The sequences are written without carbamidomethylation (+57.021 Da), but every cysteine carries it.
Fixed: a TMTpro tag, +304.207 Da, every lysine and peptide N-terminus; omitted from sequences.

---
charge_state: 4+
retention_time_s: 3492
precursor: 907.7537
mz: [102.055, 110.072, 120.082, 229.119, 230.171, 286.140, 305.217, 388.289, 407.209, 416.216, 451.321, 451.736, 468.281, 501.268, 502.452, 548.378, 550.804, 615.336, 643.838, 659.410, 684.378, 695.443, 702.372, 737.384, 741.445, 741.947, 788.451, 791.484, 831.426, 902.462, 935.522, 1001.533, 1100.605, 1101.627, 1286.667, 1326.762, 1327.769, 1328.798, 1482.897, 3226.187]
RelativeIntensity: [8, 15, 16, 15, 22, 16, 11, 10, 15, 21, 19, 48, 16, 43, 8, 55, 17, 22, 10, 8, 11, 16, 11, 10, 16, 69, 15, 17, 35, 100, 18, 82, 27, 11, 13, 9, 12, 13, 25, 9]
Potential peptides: {"YFSEAVVEGLASDGGLFVPEKEFPK": 0.99}
Elemental formula: C151[13C]21H262N30[15N]6O48; Mass error: +4.5 ppm; Intensity explained: 66%; Bond coverage: 12 of 24; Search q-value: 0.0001; Organism: Mus musculus
Ion assignments: 102.06 (immonium E) | 120.08 (immonium F) | 229.12 (int(VE)) | 286.14 (int(VEG)) | 305.22 (cleaved tag) | 451.32 (y1) | 468.28 (b1) | 548.38 (y2) | 659.41 (int(PEK)) | 684.38 (b3-H2O) | 695.44 (y3) | 702.37 (b3) | 741.95 (y7(2+)) | 788.45 (int(PEKE)) | 791.48 (y8(2+)) | 831.43 (b4) | 902.46 (b5) | 935.52 (int(PEKEF)) | 1001.53 (b6) | 1100.61 (b7) | 1286.67 (b9) | 1482.90 (y7)

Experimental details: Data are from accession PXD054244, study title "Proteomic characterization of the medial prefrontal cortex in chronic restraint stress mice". The sample was taken from Mus musculus. Sample conditions: material: medial prefrontal cortex. Digestion: trypsin. Instrument = Orbitrap Fusion Lumos.